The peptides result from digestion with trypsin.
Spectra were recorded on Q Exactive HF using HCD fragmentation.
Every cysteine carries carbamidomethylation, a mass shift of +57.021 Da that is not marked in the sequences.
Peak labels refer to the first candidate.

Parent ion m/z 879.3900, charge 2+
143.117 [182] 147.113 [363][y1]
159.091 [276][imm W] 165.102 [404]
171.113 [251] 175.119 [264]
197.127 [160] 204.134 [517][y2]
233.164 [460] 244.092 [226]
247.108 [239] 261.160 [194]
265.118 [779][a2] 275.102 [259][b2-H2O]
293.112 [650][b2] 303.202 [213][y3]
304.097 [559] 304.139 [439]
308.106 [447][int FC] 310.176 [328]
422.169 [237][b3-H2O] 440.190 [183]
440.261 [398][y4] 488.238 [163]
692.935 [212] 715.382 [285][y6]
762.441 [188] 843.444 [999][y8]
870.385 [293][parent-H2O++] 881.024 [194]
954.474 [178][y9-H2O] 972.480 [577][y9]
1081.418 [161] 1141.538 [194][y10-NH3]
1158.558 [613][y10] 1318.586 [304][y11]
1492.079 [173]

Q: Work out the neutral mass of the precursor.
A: The value is 1756.765 Da, the product of (m/z − 1.00728) and 2.

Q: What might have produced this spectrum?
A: {"EYFCWEGAFQHVGK": "99%"}